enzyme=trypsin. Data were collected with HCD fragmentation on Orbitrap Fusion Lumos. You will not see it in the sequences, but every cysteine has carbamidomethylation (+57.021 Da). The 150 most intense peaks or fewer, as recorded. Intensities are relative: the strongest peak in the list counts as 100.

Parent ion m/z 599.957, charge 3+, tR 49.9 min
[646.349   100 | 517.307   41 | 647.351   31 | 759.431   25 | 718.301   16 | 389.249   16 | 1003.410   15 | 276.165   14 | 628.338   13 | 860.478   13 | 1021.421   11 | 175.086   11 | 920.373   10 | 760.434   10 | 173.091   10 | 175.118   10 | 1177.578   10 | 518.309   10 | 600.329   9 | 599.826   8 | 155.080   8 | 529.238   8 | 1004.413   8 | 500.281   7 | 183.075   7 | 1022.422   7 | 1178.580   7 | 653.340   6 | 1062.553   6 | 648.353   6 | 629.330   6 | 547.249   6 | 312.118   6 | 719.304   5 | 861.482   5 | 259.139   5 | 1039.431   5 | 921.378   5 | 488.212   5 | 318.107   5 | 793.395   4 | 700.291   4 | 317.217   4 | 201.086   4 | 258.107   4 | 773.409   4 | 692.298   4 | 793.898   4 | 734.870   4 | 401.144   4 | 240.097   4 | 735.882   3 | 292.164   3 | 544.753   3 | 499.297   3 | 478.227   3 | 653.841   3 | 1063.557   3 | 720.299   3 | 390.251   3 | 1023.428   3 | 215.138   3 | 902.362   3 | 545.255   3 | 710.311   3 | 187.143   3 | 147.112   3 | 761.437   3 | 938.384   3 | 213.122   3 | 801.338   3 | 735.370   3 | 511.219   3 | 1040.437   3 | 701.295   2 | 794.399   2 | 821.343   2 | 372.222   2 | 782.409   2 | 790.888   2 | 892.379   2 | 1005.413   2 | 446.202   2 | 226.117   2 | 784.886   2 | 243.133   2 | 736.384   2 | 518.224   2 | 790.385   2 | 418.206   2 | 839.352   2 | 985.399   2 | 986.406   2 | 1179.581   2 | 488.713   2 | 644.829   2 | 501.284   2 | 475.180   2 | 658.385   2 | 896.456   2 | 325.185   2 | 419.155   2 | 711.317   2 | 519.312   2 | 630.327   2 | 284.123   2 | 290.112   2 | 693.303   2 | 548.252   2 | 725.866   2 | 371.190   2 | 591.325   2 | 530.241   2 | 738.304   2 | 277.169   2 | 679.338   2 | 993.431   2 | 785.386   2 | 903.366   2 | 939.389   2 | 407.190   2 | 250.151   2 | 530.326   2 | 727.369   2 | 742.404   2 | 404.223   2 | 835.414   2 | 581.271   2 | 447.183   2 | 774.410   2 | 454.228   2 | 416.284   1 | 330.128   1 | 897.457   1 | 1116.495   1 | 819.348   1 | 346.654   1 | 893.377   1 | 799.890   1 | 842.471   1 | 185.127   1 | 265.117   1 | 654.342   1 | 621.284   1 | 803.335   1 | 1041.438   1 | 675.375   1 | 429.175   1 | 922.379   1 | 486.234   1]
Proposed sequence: EAEYKDW[+15.9949]TIEQITR, probability 90%
Chemical formula: C79H120N20O28; Intensity explained: 71%
Peak annotations: a2 at 173.091, y1 at 175.118, b2-H2O at 183.075, int TI-CO at 187.143, b2 at 201.086, int TI at 215.138, int EQ-H2O at 240.097, int IE at 243.133, y4-H2O²⁺ at 250.151, int EQ at 258.107, y2-NH3 at 259.139, y2 at 276.165, y2 iso1 at 277.169, int DW[+15.9949]-CO at 290.112, int YK at 292.164, b3-H2O at 312.118, int DW[+15.9949] at 318.107, b3 at 330.128, int IEQ at 371.190, y3-NH3 at 372.222, y3 at 389.249, y3 iso1 at 390.251, int DW[+15.9949]T-H2O at 401.144, int YKD at 407.190, int DW[+15.9949]T at 419.155, int KDW[+15.9949] at 446.202, b4-H2O at 475.180, y4-H2O at 499.297, y4-NH3 at 500.281, y4-NH3 iso1 at 501.284, b8-H2O²⁺ at 511.219, y4 at 517.307, y4 iso1 at 518.309, y4 iso2 at 519.312, int KDW[+15.9949]T at 547.249, int KDW[+15.9949]T iso1 at 548.252, b5 at 621.284, y5-H2O at 628.338, y10-NH3²⁺ at 644.829, y5 at 646.349, y5 iso1 at 647.351, y5 iso2 at 648.353, y10²⁺ at 653.340, y10²⁺ iso1 at 653.841, y10²⁺ iso2 at 654.342, b6-H2O at 718.301, b6-H2O iso1 at 719.304, y11-H2O²⁺ at 725.866, y11²⁺ at 734.870, y11²⁺ iso1 at 735.370, y6-NH3 at 742.404, y6 at 759.431, y6 iso1 at 760.434, y6 iso2 at 761.437, y12-H2O²⁺ at 790.385, y12-H2O²⁺ iso1 at 790.888, y7-H2O at 842.471, y7 at 860.478, y7 iso1 at 861.482, b7-H2O at 920.373, b7-H2O iso1 at 921.378, b7-H2O iso2 at 922.379, b7 at 938.384, b7 iso1 at 939.389, b8-H2O at 1021.421, b8-H2O iso1 at 1022.422, b8-H2O iso2 at 1023.428, b8 at 1039.431, b8 iso1 at 1040.437, b8 iso2 at 1041.438, y8 at 1062.553, y8 iso1 at 1063.557, y9 at 1177.578, y9 iso1 at 1178.580, y9 iso2 at 1179.581